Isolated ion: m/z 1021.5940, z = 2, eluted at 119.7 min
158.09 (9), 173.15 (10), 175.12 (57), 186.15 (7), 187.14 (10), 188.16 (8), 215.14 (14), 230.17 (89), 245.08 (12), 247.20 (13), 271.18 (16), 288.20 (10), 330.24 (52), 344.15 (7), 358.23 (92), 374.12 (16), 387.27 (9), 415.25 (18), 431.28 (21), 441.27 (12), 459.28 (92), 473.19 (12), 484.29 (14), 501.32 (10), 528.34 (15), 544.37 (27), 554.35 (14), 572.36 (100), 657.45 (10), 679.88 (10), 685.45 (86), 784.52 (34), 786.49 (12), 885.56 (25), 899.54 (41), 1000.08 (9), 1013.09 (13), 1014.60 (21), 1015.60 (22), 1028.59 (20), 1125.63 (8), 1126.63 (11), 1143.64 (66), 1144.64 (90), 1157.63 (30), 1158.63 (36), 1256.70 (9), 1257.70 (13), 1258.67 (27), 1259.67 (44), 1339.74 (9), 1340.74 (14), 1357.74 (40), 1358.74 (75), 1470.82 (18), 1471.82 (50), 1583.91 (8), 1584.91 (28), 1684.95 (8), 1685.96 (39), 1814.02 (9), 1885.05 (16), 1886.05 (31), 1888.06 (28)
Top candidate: [TMT6plex]-QTLIVDEEVTLANVLR [very high]
Mods: a TMT 6/10/11-plex tag on the N-terminus
Error: +5.5 ppm
Backbone bonds with an ion: 15 of 15
Source protein: Aldehyde oxidase and xanthine dehydrogenase molybdopterin binding (Dhaf_3146, B8G1B6)
Observed mass: 2041.173 Da
Interpreted peaks:
mz,ion
158.09,y1-NH3
175.12,y1
187.14,internal TL-CO
215.14,internal TL
230.17,cleaved tag
245.08,internal DE
271.18,y2-NH3
288.20,y2
330.24,a1
344.15,internal VDE
358.23,b1
374.12,internal DEE
387.27,y3
431.28,a2
441.27,b2-H2O
459.28,b2
473.19,internal VDEE
484.29,y4-NH3
501.32,y4
544.37,a3
554.35,b3-H2O
572.36,b3
657.45,a4
685.45,b4
784.52,b5
786.49,y7
885.56,y8
899.54,b6
1013.09,precursor-NH3++
1014.60,y9
1015.60,y9 iso1
1028.59,b7
1125.63,y10-H2O
1143.64,y10
1144.64,y10 iso1
1157.63,b8
1158.63,b8 iso1
1256.70,b9
1257.70,b9 iso1
1258.67,y11
1339.74,b10-H2O
1340.74,b10-H2O iso1
1357.74,b10
1470.82,b11
1583.91,y14
1684.95,y15

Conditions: The sample under study is from Desulfitobacterium hafniense DCB-2. Conditions of this sample: strain: DCB-2; material: cells; extract: OFF-Gel peptide fraction; fraction: 01. Digested with trypsin. The measurements used Orbitrap Fusion Lumos as the mass spectrometer and HCD for fragmentation.